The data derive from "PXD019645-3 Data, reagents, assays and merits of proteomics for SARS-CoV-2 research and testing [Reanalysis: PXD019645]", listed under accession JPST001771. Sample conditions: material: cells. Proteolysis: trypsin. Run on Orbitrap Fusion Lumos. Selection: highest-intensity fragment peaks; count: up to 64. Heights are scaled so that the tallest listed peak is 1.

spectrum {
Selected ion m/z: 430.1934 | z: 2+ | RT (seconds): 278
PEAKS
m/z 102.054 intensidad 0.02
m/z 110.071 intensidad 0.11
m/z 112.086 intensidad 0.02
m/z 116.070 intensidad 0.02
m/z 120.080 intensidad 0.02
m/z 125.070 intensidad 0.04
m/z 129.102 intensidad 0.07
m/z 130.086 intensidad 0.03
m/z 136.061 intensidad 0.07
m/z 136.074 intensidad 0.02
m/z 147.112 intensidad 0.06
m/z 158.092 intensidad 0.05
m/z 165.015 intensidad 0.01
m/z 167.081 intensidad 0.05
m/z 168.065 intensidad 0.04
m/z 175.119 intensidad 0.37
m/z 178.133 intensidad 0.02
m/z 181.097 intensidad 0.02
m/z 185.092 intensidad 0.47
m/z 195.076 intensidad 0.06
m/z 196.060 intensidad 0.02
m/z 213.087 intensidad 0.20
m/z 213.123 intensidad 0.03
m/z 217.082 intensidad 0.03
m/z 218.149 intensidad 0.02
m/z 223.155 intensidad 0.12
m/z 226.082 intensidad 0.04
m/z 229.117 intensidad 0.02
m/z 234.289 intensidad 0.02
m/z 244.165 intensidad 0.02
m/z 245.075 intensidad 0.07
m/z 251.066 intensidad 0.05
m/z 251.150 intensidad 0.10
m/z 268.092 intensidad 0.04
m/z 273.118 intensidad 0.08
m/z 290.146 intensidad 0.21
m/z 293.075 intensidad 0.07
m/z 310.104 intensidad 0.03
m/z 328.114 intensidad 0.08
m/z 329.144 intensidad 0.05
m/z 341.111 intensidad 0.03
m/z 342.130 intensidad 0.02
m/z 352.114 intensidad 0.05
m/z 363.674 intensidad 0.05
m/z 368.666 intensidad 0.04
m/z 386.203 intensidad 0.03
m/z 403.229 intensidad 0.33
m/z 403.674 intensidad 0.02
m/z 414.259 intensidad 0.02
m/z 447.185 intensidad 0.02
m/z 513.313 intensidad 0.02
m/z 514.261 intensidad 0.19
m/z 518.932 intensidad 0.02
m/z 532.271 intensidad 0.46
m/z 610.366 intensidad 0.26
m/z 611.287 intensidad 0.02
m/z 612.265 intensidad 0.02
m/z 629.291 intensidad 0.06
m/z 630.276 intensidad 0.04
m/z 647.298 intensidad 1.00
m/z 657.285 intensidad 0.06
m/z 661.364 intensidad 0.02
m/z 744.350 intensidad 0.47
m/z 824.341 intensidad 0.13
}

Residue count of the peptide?
7 residues long.

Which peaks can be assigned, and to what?
| m/z | ion |
|---|---|
| 175.119 | y1 +R |
| 290.146 | y2 +D |
| 403.229 | y3 +L |
| 532.271 | y4 +E |
| 647.298 | y5 +D |
| 744.350 | y6 +P |
| 213.087 | b2 +DP |
| 328.114 | b3 +D |
| 158.092 | y1-NH3 |
| 273.118 | y2-NH3 |
| 386.203 | y3-NH3 |
| 514.261 | y4-H2O |
| 629.291 | y5-H2O |
| 630.276 | y5-NH3 |
| 363.674 | y6-H2O++ |
| 195.076 | b2-H2O |
| 310.104 | b3-H2O |
| 185.092 | a2 |
| 217.082 | internal-DE-CO |
| 229.117 | internal-LD |
| 245.075 | internal-DE |
| 342.130 | internal-PDE |
| 102.054 | Imm-E |
| 112.086 | Imm-R-NH3 |

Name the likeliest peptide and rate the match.
DPDELDR (confidence 99%)

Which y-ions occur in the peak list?
y1, y2, y3, y4, y5 and y6.

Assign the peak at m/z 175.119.
Identity of m/z 175.119: y1 - the last residue (R), charge 1+.